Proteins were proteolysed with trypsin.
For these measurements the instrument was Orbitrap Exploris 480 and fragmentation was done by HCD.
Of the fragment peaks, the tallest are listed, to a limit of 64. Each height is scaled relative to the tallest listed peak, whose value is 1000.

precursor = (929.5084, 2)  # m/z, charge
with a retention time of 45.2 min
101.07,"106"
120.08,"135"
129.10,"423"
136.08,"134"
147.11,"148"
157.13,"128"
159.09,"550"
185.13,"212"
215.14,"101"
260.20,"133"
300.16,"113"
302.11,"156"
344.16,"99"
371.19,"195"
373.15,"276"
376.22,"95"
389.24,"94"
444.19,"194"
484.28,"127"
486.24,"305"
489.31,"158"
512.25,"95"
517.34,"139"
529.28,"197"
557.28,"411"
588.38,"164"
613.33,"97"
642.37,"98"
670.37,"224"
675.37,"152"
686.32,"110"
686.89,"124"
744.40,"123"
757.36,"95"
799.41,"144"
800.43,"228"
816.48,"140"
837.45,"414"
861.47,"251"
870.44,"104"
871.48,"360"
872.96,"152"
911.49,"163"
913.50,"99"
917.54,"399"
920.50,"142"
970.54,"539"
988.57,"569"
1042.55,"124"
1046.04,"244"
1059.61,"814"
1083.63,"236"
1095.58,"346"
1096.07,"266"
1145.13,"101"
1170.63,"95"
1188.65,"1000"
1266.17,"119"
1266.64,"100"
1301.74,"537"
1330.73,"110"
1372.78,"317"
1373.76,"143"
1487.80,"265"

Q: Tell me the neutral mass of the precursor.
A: 1857.002 Da, i.e. (m/z − 1.00728) × 2.

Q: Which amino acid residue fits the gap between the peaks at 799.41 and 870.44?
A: gap=71.03; residue=alanine (A); residue mass=71.04

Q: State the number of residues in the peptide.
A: The peptide has 17 residues.

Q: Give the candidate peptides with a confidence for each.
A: LAWDALEAATEVAKELK, 0.99

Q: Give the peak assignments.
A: 147.11 [y1]; 260.20 [y2]; 389.24 [y3]; 517.34 [y4]; 588.38 [y5]; 816.48 [y7]; 917.54 [y8]; 988.57 [y9]; 1059.61 [y10]; 1188.65 [y11]; 1301.74 [y12]; 1372.78 [y13]; 686.89 [y13 2+]; 1487.80 [y14]; 744.40 [y14 2+]; 837.45 [y15 2+]; 872.96 [y16 2+]; 185.13 [b2]; 486.24 [b4]; 557.28 [b5]; 799.41 [b7]; 870.44 [b8]; 129.10 [y1-H2O]; 642.37 [y12-H2O 2+]; 157.13 [a2]; 529.28 [a5]; 920.50 [p-H2O 2+]; 300.16 [int. DAL]; 302.11 [int. WD]; 373.15 [int. AWD]; 444.19 [int. AWDA]; 159.09 [Imm-W]
Another precursor seems to contribute: KAMLQDIAVLTGGQVVSEDMGIKLENISVADLGTAK, 4+, precursor 929.50. Ions: 376.22 [y4]; 489.31 [y5]; 675.37 [y7]; 861.47 [y9]; 871.48 [b8]; 970.54 [b9]; 1083.63 [b10]; 1330.73 [y13]